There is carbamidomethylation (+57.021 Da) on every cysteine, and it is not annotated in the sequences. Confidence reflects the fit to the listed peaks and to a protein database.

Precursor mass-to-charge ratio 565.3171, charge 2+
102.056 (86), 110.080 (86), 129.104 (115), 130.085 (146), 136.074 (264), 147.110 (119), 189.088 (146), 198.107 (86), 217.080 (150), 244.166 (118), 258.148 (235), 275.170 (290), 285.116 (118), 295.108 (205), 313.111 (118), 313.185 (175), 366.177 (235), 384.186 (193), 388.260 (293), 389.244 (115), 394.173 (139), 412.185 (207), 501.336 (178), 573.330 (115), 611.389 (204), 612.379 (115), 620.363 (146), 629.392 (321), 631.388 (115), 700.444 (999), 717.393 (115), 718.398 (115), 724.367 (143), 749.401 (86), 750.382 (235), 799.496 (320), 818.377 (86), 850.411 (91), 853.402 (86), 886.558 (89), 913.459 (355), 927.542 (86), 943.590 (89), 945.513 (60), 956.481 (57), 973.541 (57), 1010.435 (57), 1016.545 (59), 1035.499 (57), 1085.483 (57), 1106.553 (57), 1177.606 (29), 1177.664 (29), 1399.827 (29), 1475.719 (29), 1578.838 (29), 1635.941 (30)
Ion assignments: [(102.056, "a1"), (130.085, "y1-NH3"), (147.110, "y1"), (258.148, "y2-NH3"), (275.170, "y2"), (313.111, "b4-H2O"), (313.185, "AQI internal"), (388.260, "y3"), (412.185, "b5-H2O"), (501.336, "y4"), (612.379, "y5-NH3"), (629.392, "y5"), (700.444, "y6"), (724.367, "b8-H2O"), (799.496, "y7")]
Ranked matches:
#1 EGGSVAQILQK (0.99)
Modifications: none
Precursor error: +5.1 ppm
Explained intensity: 45%
Bonds covered: 7 of 10
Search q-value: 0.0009
Observed mass: 1128.620 Da

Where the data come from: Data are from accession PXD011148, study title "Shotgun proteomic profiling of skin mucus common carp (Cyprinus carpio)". Species of origin: Cyprinus carpio. Digestion enzyme: trypsin. Instrument | TripleTOF 5600.